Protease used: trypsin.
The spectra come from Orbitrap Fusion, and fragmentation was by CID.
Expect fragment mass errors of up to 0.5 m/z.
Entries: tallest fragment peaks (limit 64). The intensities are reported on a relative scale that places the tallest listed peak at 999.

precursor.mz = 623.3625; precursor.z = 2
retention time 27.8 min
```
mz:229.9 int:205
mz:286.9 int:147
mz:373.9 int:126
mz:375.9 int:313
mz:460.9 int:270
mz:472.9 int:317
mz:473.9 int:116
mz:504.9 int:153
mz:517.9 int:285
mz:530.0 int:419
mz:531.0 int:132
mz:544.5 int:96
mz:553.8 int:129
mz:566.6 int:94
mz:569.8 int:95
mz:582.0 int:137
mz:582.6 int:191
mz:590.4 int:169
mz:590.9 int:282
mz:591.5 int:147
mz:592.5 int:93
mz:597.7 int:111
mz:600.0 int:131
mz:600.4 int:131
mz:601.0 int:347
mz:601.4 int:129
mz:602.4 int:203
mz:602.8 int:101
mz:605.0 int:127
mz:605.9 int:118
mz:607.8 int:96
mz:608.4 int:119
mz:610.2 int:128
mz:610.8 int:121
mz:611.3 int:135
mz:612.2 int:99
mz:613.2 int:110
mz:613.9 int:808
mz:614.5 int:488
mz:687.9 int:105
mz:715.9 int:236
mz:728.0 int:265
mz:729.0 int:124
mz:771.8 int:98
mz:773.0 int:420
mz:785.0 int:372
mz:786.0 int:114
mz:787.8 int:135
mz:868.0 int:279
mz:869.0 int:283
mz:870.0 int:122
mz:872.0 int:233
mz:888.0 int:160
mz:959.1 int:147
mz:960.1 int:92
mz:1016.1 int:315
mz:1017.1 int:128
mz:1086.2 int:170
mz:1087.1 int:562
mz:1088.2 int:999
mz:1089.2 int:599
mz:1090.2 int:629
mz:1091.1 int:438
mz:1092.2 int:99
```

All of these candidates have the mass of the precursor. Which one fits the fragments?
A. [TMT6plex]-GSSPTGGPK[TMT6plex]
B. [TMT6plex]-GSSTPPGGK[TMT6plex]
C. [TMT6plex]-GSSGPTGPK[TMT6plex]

Answer: C

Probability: 95%
Labelled peaks:
286.9: b1
373.9: b2
375.9: y1
460.9: b3
472.9: y2
473.9: y2 iso1
517.9: b4
530.0: y3
531.0: y3 iso1
613.9: p-H2O++
715.9: b6
728.0: y5
729.0: y5 iso1
773.0: b7
785.0: y6
786.0: y6 iso1
959.1: y8
960.1: y8 iso1